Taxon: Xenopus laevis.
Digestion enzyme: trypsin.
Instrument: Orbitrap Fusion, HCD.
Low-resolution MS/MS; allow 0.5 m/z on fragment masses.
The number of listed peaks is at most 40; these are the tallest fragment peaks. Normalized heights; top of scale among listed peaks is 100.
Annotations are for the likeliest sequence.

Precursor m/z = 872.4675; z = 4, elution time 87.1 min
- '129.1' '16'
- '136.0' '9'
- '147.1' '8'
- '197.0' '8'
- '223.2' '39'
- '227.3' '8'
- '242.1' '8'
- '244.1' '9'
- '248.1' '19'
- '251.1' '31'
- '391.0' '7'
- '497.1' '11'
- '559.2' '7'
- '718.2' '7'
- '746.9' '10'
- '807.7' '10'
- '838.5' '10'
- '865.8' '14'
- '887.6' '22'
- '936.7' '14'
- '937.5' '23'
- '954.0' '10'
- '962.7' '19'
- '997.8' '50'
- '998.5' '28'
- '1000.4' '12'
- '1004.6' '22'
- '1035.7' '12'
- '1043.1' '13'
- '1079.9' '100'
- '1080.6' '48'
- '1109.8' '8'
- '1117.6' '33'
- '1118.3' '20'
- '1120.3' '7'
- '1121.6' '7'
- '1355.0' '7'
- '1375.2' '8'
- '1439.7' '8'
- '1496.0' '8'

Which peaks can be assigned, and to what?
147.1: y(1) +K
248.1: y(2) +T
998.5: y(18)²⁺
1496.0: y(27)²⁺
1079.9: y(29)³⁺ +MD
1117.6: y(30)³⁺ +I
251.1: b(2) +HI
497.1: b(4) +MD
391.0: b(6)²⁺ +QR
718.2: b(12)²⁺
887.6: b(16)²⁺
936.7: b(17)²⁺ +V
1109.8: b(20)²⁺ +IMT
962.7: b(26)³⁺
1000.4: b(27)³⁺ +L
1043.1: b(28)³⁺ +Q
1080.6: b(29)³⁺ +I
129.1: y(1)-H2O
223.2: a(2)
746.9: b(13)²⁺ or y(21)³⁺

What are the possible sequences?
- HIMDQRPLEEGEGPIAVIMTPTRELALQITK [99%]

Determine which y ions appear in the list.
y1, y2, y18, y27, y29 and y30.

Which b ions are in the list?
b2, b4, b6, b12, b16, b17, b20, b26, b27, b28 and b29.

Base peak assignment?
The ion y(29)³⁺ accounts for m/z 1079.9: the last 29 residues (MDQRPLEEGEGPIAVIMTPTRELALQITK), charge 3+.